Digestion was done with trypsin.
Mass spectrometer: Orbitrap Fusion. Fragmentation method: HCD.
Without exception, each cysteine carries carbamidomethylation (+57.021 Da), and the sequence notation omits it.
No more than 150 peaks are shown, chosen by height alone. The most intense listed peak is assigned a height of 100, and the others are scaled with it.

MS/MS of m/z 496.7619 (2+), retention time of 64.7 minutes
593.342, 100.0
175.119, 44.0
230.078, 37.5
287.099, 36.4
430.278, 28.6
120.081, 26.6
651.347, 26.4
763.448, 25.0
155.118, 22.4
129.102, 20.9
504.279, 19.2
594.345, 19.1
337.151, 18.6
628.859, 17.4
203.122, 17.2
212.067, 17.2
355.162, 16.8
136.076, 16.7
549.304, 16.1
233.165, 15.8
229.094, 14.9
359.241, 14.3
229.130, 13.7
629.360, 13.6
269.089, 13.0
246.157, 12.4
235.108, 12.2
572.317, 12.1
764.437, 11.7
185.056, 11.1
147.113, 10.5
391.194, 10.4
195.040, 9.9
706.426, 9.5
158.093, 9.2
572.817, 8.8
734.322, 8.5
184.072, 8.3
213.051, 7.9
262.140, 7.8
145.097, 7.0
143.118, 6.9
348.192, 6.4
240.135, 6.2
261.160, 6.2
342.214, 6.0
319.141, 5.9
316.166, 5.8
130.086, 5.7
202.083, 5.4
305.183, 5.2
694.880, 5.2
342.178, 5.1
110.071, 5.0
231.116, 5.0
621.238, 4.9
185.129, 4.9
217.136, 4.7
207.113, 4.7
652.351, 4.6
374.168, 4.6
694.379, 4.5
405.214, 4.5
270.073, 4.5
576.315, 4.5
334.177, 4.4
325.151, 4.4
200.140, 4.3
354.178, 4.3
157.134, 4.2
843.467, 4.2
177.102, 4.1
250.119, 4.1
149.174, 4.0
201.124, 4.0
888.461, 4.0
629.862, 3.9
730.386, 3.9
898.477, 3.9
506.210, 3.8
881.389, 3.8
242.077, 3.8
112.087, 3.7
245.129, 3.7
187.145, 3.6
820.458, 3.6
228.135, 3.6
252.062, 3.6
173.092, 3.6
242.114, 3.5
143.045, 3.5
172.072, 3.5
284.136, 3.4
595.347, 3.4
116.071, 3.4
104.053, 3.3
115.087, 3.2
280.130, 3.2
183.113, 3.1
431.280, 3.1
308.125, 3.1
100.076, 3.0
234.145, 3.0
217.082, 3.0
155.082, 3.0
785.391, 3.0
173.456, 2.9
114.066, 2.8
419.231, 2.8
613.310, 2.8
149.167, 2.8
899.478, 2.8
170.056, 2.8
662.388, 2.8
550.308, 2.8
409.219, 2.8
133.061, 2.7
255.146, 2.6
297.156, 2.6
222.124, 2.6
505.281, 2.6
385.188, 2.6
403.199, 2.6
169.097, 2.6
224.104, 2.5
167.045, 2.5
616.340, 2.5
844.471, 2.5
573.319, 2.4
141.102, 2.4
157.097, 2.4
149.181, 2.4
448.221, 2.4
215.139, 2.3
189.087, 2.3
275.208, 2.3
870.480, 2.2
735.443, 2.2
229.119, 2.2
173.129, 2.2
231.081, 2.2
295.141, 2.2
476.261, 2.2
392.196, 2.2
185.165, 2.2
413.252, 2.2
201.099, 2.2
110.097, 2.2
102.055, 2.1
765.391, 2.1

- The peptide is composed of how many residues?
  9 residues in total.

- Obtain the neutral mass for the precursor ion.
  In daltons, 991.509, from (m/z − 1.00728) × 2.

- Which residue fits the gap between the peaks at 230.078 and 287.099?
  Gap of 57.021 observed, consistent with residue mass 57.021 for glycine (G).

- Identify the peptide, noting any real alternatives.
  DNGIYAIAR
Probability: 0.99

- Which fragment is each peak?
  y1 = 175.119; y2 = 246.157; y3 = 359.241; y4 = 430.278; y5 = 593.342; y6 = 706.426; y7 = 763.448; b2 = 230.078; b3 = 287.099; y1-NH3 = 158.093; y2-NH3 = 229.130; y3-NH3 = 342.214; y4-NH3 = 413.252; y5-NH3 = 576.315; b2-H2O = 212.067; b2-NH3 = 213.051; b3-H2O = 269.089; b3-NH3 = 270.073; a2 = 202.083; internal AI-CO = 157.134; internal NG = 172.072; internal AI = 185.129; internal YA-CO = 207.113; internal YA = 235.108; internal GIY = 334.177; internal IYA = 348.192; internal GIYA = 405.214; internal YAIA = 419.231; internal NGIY = 448.221; imm(R-NH3) = 112.087; imm(Y) = 136.076; b2 iso1 = 231.081; y4 iso1 = 431.280; y5 iso1 = 594.345; y5 iso2 = 595.347

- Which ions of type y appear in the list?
  y1, y2, y3, y4, y5, y6 and y7.

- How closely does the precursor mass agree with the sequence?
  Error in ppm: +0.6 (calculated m/z 496.7616).

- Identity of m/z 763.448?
  The m/z 763.448 peak is y7, meaning the last 7 residues (GIYAIAR), charge 1+.